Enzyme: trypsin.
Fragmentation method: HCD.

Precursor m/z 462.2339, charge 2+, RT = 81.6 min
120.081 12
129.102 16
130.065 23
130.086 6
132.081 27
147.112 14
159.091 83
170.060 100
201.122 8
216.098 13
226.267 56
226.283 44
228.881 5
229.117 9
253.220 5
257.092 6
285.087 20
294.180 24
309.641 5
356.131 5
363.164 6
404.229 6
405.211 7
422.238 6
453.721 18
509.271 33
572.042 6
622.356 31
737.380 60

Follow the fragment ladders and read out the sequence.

The precursor ion (m/z 462.2339, charge 2+) has a neutral mass of 922.453 Da.

y series, C-terminal end first, starting from the mass of water plus a proton (19.018):
y1 147.112: +128.094 = K
y2 294.180: +147.068 = F
y3 422.238: +128.058 = Q
y4 509.271: +87.033 = S
y5 622.356: +113.085 = L/I
y6 737.380: +115.024 = D
Intact peptide (MH+) less the final y ion: 186.08 = W

The peptide comes out as WDLSQFK, calculated mass 922.455 Da. Telling L from I takes more than these masses.

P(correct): 99%
Matched peaks:
imm. F	120.081
y1-H2O	129.102
y1-NH3	130.086
y1	147.112
imm. W	159.091
internal LS	201.122
internal SQ	216.098
internal DL	229.117
y2	294.180
internal SQF	363.164
y3-H2O	404.229
y3-NH3	405.211
y3	422.238
prec-NH3++	453.721
y4	509.271
y5	622.356
y6	737.380